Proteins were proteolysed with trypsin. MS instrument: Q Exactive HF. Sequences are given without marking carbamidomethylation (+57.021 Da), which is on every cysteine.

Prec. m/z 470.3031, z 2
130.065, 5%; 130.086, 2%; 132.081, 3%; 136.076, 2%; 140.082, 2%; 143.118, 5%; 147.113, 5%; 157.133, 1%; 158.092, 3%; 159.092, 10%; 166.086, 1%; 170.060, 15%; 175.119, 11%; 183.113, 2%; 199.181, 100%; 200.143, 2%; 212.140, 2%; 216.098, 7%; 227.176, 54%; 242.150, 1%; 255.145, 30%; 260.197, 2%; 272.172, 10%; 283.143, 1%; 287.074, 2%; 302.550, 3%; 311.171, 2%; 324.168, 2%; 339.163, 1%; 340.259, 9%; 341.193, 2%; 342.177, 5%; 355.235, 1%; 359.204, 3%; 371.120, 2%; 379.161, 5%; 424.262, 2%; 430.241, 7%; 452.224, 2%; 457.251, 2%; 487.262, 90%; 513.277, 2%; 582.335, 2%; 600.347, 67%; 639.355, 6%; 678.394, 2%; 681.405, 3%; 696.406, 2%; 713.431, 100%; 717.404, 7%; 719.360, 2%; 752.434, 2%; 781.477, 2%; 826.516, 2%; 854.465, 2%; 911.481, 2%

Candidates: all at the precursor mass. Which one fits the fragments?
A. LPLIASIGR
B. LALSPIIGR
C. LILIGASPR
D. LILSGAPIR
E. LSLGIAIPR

Candidate C: LILIGASPR.

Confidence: very strong
Annotated peaks: 199.181: a2, 713.431: y7, 487.262: y5, 600.347: y6, 227.176: b2, 255.145: y2-NH3, 175.119: y1, 272.172: y2, 340.259: b3, 216.098: internal-GAS, 430.241: y4, 342.177: y3-NH3, 158.092: y1-NH3, 359.204: y3, 826.516: y8, 582.335: y6-H2O, 696.406: y7-NH3, 341.193: y3-H2O, 242.150: internal-IGA, 355.235: internal-LIGA